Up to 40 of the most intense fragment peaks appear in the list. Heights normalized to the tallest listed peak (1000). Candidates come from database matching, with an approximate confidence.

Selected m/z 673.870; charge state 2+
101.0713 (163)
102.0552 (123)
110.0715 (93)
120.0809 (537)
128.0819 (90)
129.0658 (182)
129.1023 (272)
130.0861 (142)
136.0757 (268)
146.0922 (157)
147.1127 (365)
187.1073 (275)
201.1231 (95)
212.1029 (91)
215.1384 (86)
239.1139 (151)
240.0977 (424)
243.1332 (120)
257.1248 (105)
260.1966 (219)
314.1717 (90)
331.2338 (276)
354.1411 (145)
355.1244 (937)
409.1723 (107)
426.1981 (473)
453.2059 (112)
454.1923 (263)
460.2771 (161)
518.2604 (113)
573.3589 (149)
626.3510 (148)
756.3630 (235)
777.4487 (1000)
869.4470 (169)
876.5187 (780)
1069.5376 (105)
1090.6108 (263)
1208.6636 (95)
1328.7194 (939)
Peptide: QQDVVGFLEALK, 0.99
Modifications: none
Molecular formula: C61H99N15O19
Matched intensity: 70%
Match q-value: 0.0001
Protein's organism: Danio rerio
Neutral mass: 1345.725 Da
Residues the ladder does not order: D3-V4, G6-F7
Peak annotations: 101.07 [a1] | 102.06 [E immonium] | 120.08 [F immonium] | 129.10 [y1-H2O] | 130.09 [y1-NH3] | 147.11 [y1] | 215.14 [int(LE-CO)] | 239.11 [b2-H2O] | 240.10 [b2-NH3] | 243.13 [int(LE)] | 257.12 [b2] | 260.20 [y2] | 314.17 [int(DVV)] | 331.23 [y3] | 354.14 [b3-H2O] | 355.12 [b3-NH3] | 453.21 [b4-H2O] | 454.19 [b4-NH3] | 460.28 [y4] | 573.36 [y5] | 756.36 [b7-H2O] | 777.45 [y7] | 869.45 [b8-H2O] | 876.52 [y8] | 1069.54 [b10-H2O] | 1090.61 [y10]

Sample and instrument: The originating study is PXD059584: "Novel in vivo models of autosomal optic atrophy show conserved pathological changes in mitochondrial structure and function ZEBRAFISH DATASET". Source organism: Danio rerio. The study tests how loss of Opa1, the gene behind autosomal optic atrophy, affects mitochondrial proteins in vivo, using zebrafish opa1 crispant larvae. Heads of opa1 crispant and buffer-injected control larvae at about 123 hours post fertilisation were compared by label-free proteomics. Recorded for this sample: material: larval heads. Cleaved with trypsin. The instrument used was Q Exactive. These are deconvoluted peaks, so an ion of higher charge, the precursor included, can appear at its 1+ m/z.